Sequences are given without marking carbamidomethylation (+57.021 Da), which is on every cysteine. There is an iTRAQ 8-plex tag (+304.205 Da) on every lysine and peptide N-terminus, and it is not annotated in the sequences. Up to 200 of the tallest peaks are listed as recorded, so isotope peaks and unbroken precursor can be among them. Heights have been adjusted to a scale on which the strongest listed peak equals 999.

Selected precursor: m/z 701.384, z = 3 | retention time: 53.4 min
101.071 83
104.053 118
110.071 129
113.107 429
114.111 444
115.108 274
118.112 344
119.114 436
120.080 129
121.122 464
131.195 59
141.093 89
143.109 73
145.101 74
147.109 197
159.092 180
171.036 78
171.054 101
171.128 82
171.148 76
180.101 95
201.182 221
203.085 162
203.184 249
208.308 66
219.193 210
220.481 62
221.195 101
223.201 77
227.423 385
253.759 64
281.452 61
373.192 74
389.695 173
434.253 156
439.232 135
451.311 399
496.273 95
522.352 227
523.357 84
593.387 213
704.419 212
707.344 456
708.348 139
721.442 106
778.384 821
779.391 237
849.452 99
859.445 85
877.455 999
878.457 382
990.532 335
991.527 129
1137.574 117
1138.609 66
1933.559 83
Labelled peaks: 451.311 is y1; 522.352 is y2; 593.387 is y3; 721.442 is y4; 434.253 is b1; 707.344 is b4; 778.384 is b5; 877.455 is b6; 990.532 is b7; 1137.574 is b8; 704.419 is y4-NH3; 859.445 is b6-H2O; 849.452 is a6; 101.071 is immonium Q; 104.053 is immonium M; 113.107 is reporter; 114.111 is reporter; 115.108 is reporter; 118.112 is reporter; 119.114 is reporter; 121.122 is reporter; 523.357 is y2 isotope; 708.348 is b4 isotope; 779.391 is b5 isotope; 878.457 is b6 isotope; 991.527 is b7 isotope
Best hit: EGTDAVIM(ox)MLQAAK
How sure: probable, 85%
Other candidates: EGTDAVIMM(ox)LQAAK - outside chance, 15%
The fragments leave the site open.
Modifications: oxidation on M8
Monoisotopic mass: 2101.1373 Da
Intensity explained: 68%
Backbone bonds with an ion: 10 of 13
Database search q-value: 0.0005
Measured neutral mass: 2101.130 Da
Order taken from the database: G2-D4, M9-L10

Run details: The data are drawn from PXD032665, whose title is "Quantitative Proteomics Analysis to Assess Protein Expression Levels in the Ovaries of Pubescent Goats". Sample species: Capra hircus. The protease here was trypsin. Instrument used: Q Exactive HF.